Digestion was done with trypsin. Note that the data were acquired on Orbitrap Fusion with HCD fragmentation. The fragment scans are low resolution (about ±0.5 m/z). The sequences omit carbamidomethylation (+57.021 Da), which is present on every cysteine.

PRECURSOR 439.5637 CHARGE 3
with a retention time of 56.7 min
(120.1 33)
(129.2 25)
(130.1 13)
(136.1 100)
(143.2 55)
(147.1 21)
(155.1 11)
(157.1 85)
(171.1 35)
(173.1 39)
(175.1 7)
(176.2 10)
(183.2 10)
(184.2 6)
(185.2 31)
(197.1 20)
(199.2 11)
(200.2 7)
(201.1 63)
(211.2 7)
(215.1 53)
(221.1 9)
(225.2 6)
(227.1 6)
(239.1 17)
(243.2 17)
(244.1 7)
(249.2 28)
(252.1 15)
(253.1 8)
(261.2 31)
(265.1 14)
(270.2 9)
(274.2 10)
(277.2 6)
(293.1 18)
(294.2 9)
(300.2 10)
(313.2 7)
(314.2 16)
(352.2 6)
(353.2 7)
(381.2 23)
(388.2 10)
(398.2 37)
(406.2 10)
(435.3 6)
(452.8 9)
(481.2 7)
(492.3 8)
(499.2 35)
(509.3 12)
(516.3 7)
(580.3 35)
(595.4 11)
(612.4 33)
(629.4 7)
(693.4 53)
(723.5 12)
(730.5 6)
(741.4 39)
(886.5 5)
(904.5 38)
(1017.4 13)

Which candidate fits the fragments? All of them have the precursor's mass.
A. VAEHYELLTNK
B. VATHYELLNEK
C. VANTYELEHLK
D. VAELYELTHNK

Candidate D, VAELYELTHNK. Matched b and y ions stand at 7 for A, 3 for B, 5 for C and 13 for D.

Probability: 99%
Peak labels: 129.2 (y1-H2O) | 136.1 (imm(Y)) | 143.2 (a2) | 147.1 (y1) | 171.1 (b2) | 243.2 (y2-H2O) | 261.2 (y2) | 300.2 (b3) | 353.2 (b6++) | 381.2 (y3-NH3) | 398.2 (y3) | 452.8 (y7++) | 481.2 (y4-H2O) | 499.2 (y4) | 509.3 (y8++) | 595.4 (y5-NH3) | 612.4 (y5) | 741.4 (y6) | 886.5 (y7-H2O) | 904.5 (y7) | 1017.4 (y8)